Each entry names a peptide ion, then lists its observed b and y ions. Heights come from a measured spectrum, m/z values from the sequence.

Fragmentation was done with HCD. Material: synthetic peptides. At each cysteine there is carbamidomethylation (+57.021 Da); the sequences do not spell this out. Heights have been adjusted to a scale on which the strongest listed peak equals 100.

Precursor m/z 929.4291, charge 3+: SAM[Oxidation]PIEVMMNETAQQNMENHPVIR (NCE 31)
159.076, 20 <b2> / 175.119, 42 <y1> / 288.203, 12 <y2> / 306.112, 26 <b3> / 484.324, 100 <y4> / 621.383, 23 <y5> / 645.291, 4 <b6> / 683.338, 4 <y11^2+> /
718.857, 7 <y12^2+> / 735.426, 19 <y6> / 769.381, 8 <y13^2+> / 864.469, 17 <y7> / 890.923, 5 <y15^2+> / 956.444, 10 <y16^2+> / 995.509, 16 <y8> / 1021.964, 13 <y17^2+> /
1071.498, 13 <y18^2+> / 1109.552, 24 <y9> / 1136.019, 12 <y19^2+> / 1237.611, 24 <y10> / 1241.088, 11 <y21^2+> / 1314.605, 8 <y22^2+> / 1365.669, 15 <y11> / 1436.706, 13 <y12> /
1537.754, 14 <y13> / 1666.797, 5 <y14> / 1780.839, 6 <y15> / 1911.880, 5 <y16>

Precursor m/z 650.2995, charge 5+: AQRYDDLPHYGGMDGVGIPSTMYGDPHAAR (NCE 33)
175.119, 22 <y1> / 200.103, 6 <b2> / 227.630, 13 <y4^2+> / 276.156, 51 <y5^2+> / 317.193, 14 <y3> / 366.177, 7 <b9^3+> / 434.868, 13 <y12^3+> / 443.712, 7 <y8^2+> /
454.252, 10 <y4> / 509.232, 9 <y9^2+> / 548.762, 15 <b9^2+> / 551.305, 100 <y5> / 559.756, 6 <y10^2+> / 603.272, 7 <y11^2+> / 630.294, 11 <b10^2+> / 634.294, 7 <b5> /
649.300, 9 <b18^3+> / 651.798, 42 <y12^2+> / 658.805, 9 <b11^2+> / 666.332, 7 <y6> / 687.315, 17 <b12^2+> / 723.353, 26 <y7> / 749.321, 21 <b6> / 752.836, 9 <b13^2+> /
810.349, 13 <b14^2+> / 838.860, 59 <b15^2+> / 862.405, 23 <b7> / 886.417, 34 <y8> / 888.394, 14 <b16^2+> / 916.905, 63 <b17^2+> / 959.458, 9 <b8> / 973.447, 8 <b18^2+> /
1017.457, 9 <y9> / 1096.517, 9 <b9> / 1205.537, 6 <y11>

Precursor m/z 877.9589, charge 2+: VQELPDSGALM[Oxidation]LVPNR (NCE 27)
175.119, 2 <y1> / 228.134, 41 <b2> / 289.162, 1 <y2> / 357.177, 80 <b3> / 386.215, 80 <y3> / 470.261, 22 <b4> / 485.283, 9 <y4> / 567.314, 1 <b5> /
598.367, 5 <y5> / 643.332, 22 <y12^2+> / 682.341, 1 <b6> / 699.874, 9 <y13^2+> / 745.403, 4 <y6> / 764.395, 1 <y14^2+> / 769.373, 1 <b7> / 826.394, 1 <b8> /
828.425, 1 <y15^2+> / 858.487, 4 <y7> / 897.431, 2 <b9> / 929.524, 2 <y8> / 986.545, 6 <y9> / 1010.515, 2 <b10> / 1073.577, 8 <y10> / 1157.551, 2 <b11> /
1188.604, 4 <y11> / 1270.635, 4 <b12> / 1285.657, 100 <y12> / 1369.703, 8 <b13> / 1398.741, 7 <y13> / 1527.784, 11 <y14>

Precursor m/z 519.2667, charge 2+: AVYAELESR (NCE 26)
171.113, 56 <b2> / 175.119, 17 <y1> / 262.151, 12 <y2> / 334.176, 25 <b3> / 391.194, 16 <y3> / 405.213, 14 <b4> / 434.214, 93 <y7^2+> / 483.748, 7 <y8^2+> /
504.278, 34 <y4> / 534.256, 8 <b5> / 633.320, 53 <y5> / 704.357, 58 <y6> / 867.421, 100 <y7>

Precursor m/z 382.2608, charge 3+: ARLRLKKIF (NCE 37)
166.086, 57 <y1> / 228.146, 7 <b2> / 249.169, 12 <b4^2+> / 279.170, 2 <y2> / 305.711, 2 <b5^2+> / 341.230, 2 <b3> / 369.758, 31 <b6^2+> / 433.806, 100 <b7^2+> /
459.318, 4 <y7^2+> / 490.348, 5 <b8^2+> / 497.331, 3 <b4> / 610.415, 19 <b5> / 738.510, 9 <b6> / 866.605, 5 <b7>